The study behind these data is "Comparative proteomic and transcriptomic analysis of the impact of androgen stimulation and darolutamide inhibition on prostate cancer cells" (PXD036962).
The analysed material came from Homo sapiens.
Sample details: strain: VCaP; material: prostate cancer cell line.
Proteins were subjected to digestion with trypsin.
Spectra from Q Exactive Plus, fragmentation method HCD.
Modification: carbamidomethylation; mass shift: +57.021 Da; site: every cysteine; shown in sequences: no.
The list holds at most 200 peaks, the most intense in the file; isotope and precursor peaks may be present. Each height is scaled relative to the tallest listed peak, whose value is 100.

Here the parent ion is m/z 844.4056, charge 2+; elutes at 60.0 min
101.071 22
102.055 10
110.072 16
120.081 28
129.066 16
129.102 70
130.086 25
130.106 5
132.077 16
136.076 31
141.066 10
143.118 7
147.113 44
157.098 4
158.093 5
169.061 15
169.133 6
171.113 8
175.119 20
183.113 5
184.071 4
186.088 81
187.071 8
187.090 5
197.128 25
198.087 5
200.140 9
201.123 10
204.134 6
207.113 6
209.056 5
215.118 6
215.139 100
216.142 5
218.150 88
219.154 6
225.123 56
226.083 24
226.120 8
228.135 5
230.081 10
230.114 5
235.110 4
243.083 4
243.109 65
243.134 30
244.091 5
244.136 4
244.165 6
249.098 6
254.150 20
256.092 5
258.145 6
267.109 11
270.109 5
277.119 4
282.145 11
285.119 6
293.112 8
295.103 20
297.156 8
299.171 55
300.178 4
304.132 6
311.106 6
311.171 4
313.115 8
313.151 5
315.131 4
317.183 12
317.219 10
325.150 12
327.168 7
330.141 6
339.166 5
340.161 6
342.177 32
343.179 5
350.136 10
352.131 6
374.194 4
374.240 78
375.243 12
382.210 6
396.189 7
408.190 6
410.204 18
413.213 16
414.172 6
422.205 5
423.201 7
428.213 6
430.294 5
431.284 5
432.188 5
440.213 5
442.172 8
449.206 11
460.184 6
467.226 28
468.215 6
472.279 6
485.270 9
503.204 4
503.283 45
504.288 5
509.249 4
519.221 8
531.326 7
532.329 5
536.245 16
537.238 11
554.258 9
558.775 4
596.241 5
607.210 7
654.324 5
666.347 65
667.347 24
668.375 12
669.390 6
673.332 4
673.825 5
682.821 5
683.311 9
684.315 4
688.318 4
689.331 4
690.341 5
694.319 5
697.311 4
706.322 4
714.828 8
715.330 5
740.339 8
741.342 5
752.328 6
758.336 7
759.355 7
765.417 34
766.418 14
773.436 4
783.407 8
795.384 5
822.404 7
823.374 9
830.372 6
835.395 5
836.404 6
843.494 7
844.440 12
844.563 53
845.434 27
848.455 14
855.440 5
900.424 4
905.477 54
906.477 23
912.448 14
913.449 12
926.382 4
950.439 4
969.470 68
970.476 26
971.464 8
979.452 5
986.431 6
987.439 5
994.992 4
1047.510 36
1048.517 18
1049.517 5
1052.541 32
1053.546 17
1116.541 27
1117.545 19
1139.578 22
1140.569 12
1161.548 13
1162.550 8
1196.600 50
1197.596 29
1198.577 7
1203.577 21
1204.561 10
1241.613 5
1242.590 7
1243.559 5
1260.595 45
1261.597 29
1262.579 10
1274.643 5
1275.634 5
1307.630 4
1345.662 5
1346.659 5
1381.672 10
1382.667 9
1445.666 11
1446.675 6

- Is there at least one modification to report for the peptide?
  Yes (oxidation on M9).

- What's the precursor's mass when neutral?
  1686.797 Da, which is the difference m/z − 1.00728 multiplied by 2.

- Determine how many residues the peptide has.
  Length: 16 residues.

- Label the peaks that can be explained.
  y1 147.113, y2 218.150, y3 317.219, y4 374.240, y5 503.283, y6 666.347, y7 765.417, y8 912.448, y9 969.470, y10 1116.541, y10^2 558.775, y11 1203.577, y12 1260.595, y14 1445.666, b2 243.134, b4 428.213, y1-18 129.102, y1-17 130.086, y2-18 200.140, y2-17 201.123, y5-18 485.270, y8-64 848.455, y9-64 905.477, y10-64 1052.541, y11-64 1139.578, y12-64 1196.600, y12-18 1242.590, y12-17 1243.559, y14-64 1381.672, y14-17^2 714.828, b2-18 225.123, b3-18 282.145, b4-18 410.204, b5-18 467.226, b5-17 468.215, b6-18 554.258, a1 102.055, a2 215.139, precursor-18^2 835.395, int LG-28 143.118, int GV 157.098, int GQ-28 158.093, int EG-18 169.061, int LG 171.113, int GQ 186.088, int EG 187.071, int SF-28 207.113, int GVA 228.135, int SF 235.110, int GQG 243.109, int YE 293.112, int LGQ 299.171, int GM[Oxidation]V 304.132, int GQGS 330.141, int YEG 350.136, int FGM[Oxidation] 352.131, int VYEG 449.206, Q immonium 101.071, F immonium 120.081, Y immonium 136.076, y1-18 iso1 130.106, int GQ iso1 187.090, a2 iso1 216.142, y2 iso1 219.154, b2 iso1 244.136, int LGQ iso1 300.178, y4 iso1 375.243, y5 iso1 504.288, y6 iso1 667.347, y14-17^2 iso1 715.330, y7 iso1 766.418, y9-64 iso1 906.477, y8 iso1 913.449, y9 iso1 970.476, y10-64 iso1 1053.546, y10 iso1 1117.545, y12-64 iso1 1197.596, y12 iso1 1261.597, y14-64 iso1 1382.667, y14 iso1 1446.675

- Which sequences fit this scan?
  ELGQGSFGM[Oxidation]VYEGVAK
Assignment confidence: 0.99

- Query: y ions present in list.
  y1, y2, y3, y4, y5, y6, y7, y8, y9, y10, y11, y12 and y14.